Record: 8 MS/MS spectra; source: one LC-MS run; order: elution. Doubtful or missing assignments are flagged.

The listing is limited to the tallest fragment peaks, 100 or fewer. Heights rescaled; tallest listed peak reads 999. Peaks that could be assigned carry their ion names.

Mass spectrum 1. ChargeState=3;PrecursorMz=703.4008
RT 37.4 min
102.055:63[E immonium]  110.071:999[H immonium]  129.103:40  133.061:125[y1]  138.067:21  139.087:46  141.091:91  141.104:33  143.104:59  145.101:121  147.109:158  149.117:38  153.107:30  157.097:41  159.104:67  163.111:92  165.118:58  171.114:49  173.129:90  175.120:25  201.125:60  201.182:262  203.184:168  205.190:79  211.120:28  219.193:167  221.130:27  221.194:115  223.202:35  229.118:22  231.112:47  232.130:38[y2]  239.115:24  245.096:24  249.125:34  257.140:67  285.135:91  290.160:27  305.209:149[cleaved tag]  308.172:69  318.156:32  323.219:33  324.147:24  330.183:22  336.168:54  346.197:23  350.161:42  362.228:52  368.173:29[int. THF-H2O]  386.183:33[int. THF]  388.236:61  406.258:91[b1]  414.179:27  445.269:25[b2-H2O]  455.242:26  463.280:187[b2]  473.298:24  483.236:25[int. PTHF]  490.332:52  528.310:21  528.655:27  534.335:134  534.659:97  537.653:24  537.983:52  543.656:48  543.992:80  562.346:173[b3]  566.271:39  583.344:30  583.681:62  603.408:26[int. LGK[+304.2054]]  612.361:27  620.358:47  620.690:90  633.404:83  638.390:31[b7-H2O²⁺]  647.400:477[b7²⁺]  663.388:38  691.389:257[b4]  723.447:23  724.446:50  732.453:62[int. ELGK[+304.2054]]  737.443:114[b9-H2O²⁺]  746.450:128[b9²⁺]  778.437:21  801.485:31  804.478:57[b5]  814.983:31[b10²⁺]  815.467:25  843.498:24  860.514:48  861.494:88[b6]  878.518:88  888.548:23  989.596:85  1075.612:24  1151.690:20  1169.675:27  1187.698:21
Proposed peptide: [+304.2054]-TGVELGK[+304.2054]PTHFTVN 99%

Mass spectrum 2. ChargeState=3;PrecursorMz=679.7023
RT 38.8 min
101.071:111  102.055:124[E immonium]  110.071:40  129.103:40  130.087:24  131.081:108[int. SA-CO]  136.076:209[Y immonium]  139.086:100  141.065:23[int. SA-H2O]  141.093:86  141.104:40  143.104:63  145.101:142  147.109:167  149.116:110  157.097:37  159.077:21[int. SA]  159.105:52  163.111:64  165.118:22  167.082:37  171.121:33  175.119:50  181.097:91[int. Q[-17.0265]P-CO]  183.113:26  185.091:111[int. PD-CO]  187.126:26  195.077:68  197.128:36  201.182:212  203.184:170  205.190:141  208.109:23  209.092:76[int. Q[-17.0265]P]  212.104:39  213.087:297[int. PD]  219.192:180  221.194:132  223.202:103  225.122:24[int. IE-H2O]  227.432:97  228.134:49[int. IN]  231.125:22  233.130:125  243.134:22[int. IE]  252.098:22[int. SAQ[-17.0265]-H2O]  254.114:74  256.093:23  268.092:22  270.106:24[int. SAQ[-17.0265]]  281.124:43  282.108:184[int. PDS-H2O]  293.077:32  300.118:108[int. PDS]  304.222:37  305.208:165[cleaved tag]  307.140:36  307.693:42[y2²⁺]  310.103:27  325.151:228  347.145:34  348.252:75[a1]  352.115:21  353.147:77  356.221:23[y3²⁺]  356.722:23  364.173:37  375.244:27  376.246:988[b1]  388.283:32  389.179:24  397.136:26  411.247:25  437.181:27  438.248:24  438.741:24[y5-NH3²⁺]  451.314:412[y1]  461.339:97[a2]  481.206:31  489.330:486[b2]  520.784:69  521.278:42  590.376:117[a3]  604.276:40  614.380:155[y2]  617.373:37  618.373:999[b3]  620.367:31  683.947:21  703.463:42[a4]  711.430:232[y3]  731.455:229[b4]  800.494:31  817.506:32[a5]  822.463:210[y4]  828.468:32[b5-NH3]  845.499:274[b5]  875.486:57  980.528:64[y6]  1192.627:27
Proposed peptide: [+304.2054]-AIEINPDSAQ[-17.0265]PYK[+304.2054] 70%; or anything else 30%

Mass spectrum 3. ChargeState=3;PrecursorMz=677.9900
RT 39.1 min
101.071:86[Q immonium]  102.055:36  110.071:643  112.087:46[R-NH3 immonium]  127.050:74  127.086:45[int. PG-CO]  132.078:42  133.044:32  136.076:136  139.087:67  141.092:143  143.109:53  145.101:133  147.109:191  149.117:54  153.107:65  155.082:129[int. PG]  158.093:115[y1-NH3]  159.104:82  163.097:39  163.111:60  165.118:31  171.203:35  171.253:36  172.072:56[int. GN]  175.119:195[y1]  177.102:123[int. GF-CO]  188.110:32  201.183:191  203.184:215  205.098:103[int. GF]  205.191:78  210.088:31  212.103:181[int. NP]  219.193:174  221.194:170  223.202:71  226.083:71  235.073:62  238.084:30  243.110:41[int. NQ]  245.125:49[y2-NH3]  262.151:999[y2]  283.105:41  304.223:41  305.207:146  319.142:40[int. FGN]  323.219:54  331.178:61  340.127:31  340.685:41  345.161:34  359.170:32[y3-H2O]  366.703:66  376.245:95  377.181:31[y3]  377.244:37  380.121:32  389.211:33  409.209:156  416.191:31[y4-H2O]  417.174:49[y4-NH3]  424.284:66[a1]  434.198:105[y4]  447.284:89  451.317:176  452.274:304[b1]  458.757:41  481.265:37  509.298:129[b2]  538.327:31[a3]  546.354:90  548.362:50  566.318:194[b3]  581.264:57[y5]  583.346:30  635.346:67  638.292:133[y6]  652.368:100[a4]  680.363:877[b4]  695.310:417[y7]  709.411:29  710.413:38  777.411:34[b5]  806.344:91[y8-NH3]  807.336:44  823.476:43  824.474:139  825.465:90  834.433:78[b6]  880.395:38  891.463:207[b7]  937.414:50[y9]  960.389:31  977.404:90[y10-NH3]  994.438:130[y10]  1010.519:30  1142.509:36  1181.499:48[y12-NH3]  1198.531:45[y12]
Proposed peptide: [+304.2054]-FGGNPGGFGNQGGFGN[+0.9840]SR 99%

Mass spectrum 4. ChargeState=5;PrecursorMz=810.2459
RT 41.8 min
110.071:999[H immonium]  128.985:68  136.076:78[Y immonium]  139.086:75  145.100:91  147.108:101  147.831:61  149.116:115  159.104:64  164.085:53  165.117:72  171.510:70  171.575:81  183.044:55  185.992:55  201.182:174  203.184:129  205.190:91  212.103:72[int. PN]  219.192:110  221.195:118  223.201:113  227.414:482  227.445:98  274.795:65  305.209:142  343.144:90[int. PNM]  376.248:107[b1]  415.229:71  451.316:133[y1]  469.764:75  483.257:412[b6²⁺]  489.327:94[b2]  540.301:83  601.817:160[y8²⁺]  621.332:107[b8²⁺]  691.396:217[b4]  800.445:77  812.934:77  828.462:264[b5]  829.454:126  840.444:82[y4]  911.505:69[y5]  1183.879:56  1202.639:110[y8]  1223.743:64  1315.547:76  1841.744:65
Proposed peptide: [+304.2054]-ALSDHHIYLEGTLLK[+304.2054]PNMVTPGHAC[+57.0215]TQK[+304.2054] isolated at M+3 85%; or anything else 15%

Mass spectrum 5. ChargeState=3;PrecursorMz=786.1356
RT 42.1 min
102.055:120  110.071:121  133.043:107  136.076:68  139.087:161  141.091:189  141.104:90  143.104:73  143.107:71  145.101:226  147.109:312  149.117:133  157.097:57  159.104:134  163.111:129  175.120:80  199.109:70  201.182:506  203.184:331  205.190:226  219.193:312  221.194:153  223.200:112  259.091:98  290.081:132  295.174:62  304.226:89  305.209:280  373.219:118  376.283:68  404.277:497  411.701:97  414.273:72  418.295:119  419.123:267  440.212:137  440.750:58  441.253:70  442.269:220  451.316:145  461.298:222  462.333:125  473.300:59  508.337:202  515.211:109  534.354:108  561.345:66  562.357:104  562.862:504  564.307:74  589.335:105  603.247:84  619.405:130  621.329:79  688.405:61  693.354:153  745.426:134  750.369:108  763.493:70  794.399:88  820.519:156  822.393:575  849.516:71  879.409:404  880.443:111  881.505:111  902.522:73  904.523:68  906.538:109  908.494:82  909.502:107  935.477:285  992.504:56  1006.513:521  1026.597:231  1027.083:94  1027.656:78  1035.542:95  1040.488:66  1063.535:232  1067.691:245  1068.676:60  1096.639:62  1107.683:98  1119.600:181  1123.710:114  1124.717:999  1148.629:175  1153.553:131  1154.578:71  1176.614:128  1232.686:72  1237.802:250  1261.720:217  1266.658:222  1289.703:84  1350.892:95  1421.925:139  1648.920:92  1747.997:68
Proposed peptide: not identified

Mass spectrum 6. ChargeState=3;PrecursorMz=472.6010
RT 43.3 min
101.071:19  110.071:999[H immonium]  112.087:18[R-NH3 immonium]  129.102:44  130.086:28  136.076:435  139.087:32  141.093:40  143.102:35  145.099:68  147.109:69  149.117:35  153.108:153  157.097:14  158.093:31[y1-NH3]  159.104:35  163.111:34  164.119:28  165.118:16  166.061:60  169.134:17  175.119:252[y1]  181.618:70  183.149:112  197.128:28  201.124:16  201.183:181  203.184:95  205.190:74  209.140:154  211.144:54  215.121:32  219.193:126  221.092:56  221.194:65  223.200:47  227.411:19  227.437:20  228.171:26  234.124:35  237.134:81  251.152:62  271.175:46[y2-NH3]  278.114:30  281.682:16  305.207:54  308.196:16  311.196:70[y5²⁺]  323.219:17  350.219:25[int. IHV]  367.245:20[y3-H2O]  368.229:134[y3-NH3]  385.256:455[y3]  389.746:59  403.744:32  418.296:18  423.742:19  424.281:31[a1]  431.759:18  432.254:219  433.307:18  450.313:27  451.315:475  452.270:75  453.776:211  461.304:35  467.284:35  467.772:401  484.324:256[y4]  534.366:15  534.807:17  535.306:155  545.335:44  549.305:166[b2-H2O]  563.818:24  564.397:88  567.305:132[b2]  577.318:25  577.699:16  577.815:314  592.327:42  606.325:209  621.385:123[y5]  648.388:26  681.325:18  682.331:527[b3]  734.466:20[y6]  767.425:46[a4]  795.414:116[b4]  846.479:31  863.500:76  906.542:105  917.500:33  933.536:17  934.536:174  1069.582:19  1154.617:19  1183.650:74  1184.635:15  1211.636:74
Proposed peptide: [+304.2054]-FN[+0.9840]DIHVPIR 98%

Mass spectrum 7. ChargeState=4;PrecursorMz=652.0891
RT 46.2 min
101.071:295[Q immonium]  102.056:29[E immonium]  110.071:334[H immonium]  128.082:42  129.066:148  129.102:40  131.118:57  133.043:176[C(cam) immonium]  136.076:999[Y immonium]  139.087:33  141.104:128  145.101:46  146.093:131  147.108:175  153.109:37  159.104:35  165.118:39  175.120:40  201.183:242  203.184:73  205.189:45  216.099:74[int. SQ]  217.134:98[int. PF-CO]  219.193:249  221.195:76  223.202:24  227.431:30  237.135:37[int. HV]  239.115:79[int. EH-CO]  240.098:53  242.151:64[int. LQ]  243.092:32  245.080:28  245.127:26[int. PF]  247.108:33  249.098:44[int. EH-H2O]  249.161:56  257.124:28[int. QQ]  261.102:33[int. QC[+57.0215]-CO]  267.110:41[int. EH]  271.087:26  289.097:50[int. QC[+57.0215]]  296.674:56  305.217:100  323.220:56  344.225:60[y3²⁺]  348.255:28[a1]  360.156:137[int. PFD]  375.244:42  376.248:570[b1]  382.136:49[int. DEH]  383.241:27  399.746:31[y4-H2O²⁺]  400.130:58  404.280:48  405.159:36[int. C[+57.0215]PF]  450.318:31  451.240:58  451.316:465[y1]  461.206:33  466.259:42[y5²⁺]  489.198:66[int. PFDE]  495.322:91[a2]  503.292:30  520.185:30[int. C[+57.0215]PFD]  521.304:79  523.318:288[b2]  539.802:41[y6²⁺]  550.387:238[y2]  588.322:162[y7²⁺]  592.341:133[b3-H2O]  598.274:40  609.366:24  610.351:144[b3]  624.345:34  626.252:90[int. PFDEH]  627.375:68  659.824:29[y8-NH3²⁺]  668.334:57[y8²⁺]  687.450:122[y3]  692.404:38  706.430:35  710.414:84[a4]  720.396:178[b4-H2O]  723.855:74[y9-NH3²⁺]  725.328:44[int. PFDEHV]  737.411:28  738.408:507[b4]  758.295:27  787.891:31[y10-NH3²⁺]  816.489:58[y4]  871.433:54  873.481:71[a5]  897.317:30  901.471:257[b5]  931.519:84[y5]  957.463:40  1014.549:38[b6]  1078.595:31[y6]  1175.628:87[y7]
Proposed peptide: [+304.2054]-AFSQYLQQC[+57.0215]PFDEHVK[+304.2054] 99%

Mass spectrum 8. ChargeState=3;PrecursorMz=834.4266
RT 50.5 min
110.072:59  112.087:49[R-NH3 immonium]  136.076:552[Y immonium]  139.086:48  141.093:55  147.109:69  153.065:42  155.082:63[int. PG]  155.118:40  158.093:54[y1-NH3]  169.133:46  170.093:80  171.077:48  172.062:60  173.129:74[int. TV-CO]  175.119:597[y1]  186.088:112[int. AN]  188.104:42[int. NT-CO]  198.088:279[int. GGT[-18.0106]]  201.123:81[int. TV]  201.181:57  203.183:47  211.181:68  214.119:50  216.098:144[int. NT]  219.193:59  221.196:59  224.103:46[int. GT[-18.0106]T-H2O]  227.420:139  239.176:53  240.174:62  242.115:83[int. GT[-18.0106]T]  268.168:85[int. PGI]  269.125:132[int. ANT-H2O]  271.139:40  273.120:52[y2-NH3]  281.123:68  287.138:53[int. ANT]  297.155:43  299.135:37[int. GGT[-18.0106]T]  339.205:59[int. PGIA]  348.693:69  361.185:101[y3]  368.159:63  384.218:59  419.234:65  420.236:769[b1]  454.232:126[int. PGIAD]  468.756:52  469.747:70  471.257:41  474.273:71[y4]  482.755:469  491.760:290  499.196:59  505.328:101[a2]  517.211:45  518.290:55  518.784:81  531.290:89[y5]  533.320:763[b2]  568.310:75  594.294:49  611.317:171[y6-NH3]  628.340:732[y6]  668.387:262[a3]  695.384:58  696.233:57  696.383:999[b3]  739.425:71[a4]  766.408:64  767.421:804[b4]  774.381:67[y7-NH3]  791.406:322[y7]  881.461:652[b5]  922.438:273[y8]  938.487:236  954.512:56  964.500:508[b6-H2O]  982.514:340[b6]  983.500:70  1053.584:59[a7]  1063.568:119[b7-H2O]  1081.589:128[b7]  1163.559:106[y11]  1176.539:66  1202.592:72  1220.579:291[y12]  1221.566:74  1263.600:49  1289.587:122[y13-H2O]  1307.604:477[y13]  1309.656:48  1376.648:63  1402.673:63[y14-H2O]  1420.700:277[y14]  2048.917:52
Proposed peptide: [+304.2054]-DLYANTVLSGGT[-18.0106]TMYPGIADR 40%; or [+304.2054]-DLYANTVLSGGTT[-18.0106]MYPGIADR 40%; or anything else 20%
The site of the modification is ambiguous.

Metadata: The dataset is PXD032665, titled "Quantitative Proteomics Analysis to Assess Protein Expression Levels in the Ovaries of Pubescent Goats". Taxon: Capra hircus. Ovarian proteins extracted, trypsin digested, iTRAQ labelled and pooled; Easy-nLC 1200 C18 nano-LC (60 min gradient) coupled to Orbitrap Exploris 480, nano-ESI positive, data-dependent acquisition with HCD. Experimental condition: strain: Anhui white goat; material: ovary; itraq mix: prepubertal and pubertal ovaries. Proteins were digested with trypsin.